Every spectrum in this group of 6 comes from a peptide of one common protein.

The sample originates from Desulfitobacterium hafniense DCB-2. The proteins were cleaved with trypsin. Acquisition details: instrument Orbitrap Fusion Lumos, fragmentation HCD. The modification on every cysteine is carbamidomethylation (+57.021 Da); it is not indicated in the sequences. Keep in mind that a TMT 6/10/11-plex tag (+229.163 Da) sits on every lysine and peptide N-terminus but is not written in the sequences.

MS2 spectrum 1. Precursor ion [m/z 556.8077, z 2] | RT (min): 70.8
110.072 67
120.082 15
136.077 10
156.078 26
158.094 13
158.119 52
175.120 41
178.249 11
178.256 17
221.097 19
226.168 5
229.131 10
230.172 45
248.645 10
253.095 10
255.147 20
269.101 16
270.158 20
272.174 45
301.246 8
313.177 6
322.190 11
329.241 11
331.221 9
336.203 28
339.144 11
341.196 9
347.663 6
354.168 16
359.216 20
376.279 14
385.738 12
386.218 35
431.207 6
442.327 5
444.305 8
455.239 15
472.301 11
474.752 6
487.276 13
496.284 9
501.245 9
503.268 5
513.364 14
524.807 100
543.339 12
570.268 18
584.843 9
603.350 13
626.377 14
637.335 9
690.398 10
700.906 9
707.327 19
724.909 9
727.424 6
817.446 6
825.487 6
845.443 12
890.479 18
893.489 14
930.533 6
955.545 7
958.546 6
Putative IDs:
* ELAM(ox)TFR	highly likely
Annotated peaks:
- 175.120: y1+
- 322.190: y2+
- 359.216: b1+
- 472.301: b2+
- 543.339: b3+
- 158.094: y1-NH3+
- 690.398: y6-CH4SO+
- 626.377: b4-CH4SO+
- 727.424: b5-CH4SO+
- 331.221: a1+
- 444.305: a2+
- 524.807: precursor-CH4SO++
- 120.082: F immonium
- 230.172: intact tag

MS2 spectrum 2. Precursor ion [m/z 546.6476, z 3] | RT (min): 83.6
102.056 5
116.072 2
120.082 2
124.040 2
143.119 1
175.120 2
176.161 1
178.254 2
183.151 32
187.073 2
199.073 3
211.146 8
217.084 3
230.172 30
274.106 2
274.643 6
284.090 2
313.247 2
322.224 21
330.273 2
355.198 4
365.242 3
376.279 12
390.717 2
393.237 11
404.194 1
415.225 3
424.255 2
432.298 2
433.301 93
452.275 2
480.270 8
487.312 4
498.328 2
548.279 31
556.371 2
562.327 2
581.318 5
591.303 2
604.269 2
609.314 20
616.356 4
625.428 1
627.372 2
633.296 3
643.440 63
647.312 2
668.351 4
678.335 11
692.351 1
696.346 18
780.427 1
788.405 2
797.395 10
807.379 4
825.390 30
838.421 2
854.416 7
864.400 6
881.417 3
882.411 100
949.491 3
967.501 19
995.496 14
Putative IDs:
* YSESEGLPLGK	almost certain
Annotated peaks:
- 376.279: y1+
- 433.301: y2+
- 643.440: y4+
- 322.224: y4++
- 393.237: b1+
- 480.270: b2+
- 609.314: b3+
- 696.346: b4+
- 825.390: b5+
- 882.411: b6+
- 995.496: b7+
- 625.428: y4-H2O+
- 591.303: b3-H2O+
- 678.335: b4-H2O+
- 807.379: b5-H2O+
- 864.400: b6-H2O+
- 365.242: a1+
- 452.275: a2+
- 581.318: a3+
- 668.351: a4+
- 797.395: a5+
- 854.416: a6+
- 967.501: a7+
- 183.151: internal LP-CO
- 187.073: internal EG
- 199.073: internal SE-H2O
- 211.146: internal LP
- 217.084: internal SE
- 274.106: internal SEG
- 102.056: E immonium
- 230.172: intact tag

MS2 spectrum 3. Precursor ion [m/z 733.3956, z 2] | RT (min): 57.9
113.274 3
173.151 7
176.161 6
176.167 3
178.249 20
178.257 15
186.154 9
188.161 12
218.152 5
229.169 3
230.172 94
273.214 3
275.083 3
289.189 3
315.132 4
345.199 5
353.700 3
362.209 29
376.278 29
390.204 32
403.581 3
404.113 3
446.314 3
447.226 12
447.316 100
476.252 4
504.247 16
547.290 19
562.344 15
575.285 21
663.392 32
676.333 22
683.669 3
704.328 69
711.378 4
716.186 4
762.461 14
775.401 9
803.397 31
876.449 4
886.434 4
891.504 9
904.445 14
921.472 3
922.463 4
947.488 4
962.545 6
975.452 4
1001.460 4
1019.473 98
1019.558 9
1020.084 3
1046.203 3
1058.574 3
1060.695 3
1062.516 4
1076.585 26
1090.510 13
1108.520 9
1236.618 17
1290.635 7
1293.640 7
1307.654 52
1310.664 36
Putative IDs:
* CGGAEVTDAK	almost certain
Annotated peaks:
- 376.278: y1+
- 447.316: y2+
- 562.344: y3+
- 663.392: y4+
- 762.461: y5+
- 891.504: y6+
- 962.545: y7+
- 1019.558: y8+
- 1076.585: y9+
- 390.204: b1+
- 447.226: b2+
- 504.247: b3+
- 575.285: b4+
- 704.328: b5+
- 803.397: b6+
- 904.445: b7+
- 1019.473: b8+
- 1090.510: b9+
- 1058.574: y9-H2O+
- 886.434: b7-H2O+
- 1001.460: b8-H2O+
- 362.209: a1+
- 476.252: a3+
- 547.290: a4+
- 676.333: a5+
- 775.401: a6+
- 876.449: a7+
- 1062.516: a9+
- 315.132: internal GGAE
- 230.172: intact tag

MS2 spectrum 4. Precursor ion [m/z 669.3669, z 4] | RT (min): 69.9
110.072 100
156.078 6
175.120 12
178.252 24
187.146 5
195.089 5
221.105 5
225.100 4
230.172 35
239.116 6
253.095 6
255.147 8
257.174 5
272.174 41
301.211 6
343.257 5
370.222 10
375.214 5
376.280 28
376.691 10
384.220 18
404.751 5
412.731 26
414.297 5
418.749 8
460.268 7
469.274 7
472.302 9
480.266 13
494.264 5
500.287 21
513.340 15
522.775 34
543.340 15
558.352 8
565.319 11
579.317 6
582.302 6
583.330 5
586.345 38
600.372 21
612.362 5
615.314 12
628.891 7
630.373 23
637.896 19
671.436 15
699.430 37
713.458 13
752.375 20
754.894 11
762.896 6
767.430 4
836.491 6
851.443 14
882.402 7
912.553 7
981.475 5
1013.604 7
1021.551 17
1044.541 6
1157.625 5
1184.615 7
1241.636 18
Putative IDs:
* IENIHTIDTEEHTAQLSHK	almost certain
Annotated peaks:
- 376.280: y1+
- 513.340: y2+
- 257.174: y2++
- 600.372: y3+
- 713.458: y4+
- 912.553: y6+
- 1013.604: y7+
- 343.257: b1+
- 472.302: b2+
- 586.345: b3+
- 699.430: b4+
- 836.491: b5+
- 418.749: b5++
- 469.274: b6++
- 583.330: b8++
- 762.896: b11++
- 460.268: b6-H2O++
- 558.352: a3+
- 671.436: a4+
- 221.105: internal HT-H2O
- 225.100: internal SH
- 239.116: internal HT
- 110.072: H immonium
- 230.172: intact tag
Likely co-fragmented peptide: AIESHGYGLVHDVEPR (3+), giving y1+ 175.120, y2+ 272.174, b2+ 414.297, y4+ 500.287, b3+ 543.340, y5+ 615.314, b4+ 630.373, y6+ 752.375, b5+ 767.430, y7+ 851.443, y9+ 1021.551, b8+ 1044.541, b9+ 1157.625, y10+ 1184.615, y11+ 1241.636

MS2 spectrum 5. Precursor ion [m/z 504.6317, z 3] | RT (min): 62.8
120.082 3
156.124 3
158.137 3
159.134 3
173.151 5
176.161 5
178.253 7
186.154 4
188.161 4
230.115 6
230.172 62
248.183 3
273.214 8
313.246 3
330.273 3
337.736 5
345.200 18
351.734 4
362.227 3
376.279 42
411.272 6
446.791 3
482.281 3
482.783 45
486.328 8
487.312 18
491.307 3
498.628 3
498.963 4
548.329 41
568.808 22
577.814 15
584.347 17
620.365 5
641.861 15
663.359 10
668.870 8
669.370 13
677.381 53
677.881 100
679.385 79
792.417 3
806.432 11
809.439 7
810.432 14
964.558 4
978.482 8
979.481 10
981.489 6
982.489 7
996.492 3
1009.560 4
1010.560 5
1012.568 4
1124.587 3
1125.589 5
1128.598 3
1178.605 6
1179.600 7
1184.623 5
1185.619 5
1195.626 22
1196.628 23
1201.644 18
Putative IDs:
* DKFDGDK	almost certain
Annotated peaks:
- 376.279: y1+
- 491.307: y2+
- 548.329: y3+
- 663.359: y4+
- 810.432: y5+
- 584.347: y6++
- 345.200: b1+
- 351.734: b2++
- 964.558: b4+
- 482.783: b4++
- 568.808: b6++
- 792.417: y5-H2O+
- 498.628: precursor-H2O+++
- 620.365: internal KFD
- 120.082: F immonium
- 230.172: intact tag
- 498.963: precursor-H2O+++ M+1

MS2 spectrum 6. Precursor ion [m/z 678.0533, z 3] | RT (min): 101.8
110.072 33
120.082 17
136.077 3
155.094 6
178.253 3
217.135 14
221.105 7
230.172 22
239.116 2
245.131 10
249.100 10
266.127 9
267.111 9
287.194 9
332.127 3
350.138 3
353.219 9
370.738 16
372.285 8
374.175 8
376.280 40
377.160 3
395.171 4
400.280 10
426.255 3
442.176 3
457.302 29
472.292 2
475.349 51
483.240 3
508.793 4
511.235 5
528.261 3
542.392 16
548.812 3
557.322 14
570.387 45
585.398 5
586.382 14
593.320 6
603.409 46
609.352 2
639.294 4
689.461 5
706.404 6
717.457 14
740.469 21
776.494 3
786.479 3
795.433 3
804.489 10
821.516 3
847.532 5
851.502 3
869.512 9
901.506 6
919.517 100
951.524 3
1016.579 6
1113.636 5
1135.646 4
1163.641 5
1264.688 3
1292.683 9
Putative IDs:
* GLGIFSDPFEHQVK	almost certain
Annotated peaks:
- 376.280: y1+
- 475.349: y2+
- 603.409: y3+
- 740.469: y4+
- 370.738: y4++
- 869.512: y5+
- 508.793: y6++
- 1113.636: y7+
- 557.322: y7++
- 287.194: b1+
- 400.280: b2+
- 457.302: b3+
- 570.387: b4+
- 717.457: b5+
- 804.489: b6+
- 919.517: b7+
- 1016.579: b8+
- 1163.641: b9+
- 1292.683: b10+
- 585.398: y3-H2O+
- 586.382: y3-NH3+
- 851.502: y5-H2O+
- 426.255: y5-H2O++
- 548.812: y7-NH3++
- 786.479: b6-H2O+
- 901.506: b7-H2O+
- 372.285: a2+
- 542.392: a4+
- 689.461: a5+
- 776.494: a6+
- 1135.646: a9+
- 1264.688: a10+
- 217.135: internal PF-CO
- 239.116: internal EH-CO
- 245.131: internal PF
- 249.100: internal EH-H2O
- 266.127: internal HQ
- 267.111: internal EH
- 332.127: internal FSD-H2O
- 350.138: internal FSD
- 374.175: internal PFE
- 377.160: internal EHQ-H2O
- 395.171: internal EHQ
- 511.235: internal PFEH
- 639.294: internal PFEHQ
- 110.072: H immonium
- 120.082: F immonium
- 230.172: intact tag

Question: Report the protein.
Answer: DEAD/DEAH box helicase domain protein (Dhaf_0631, B8FV51).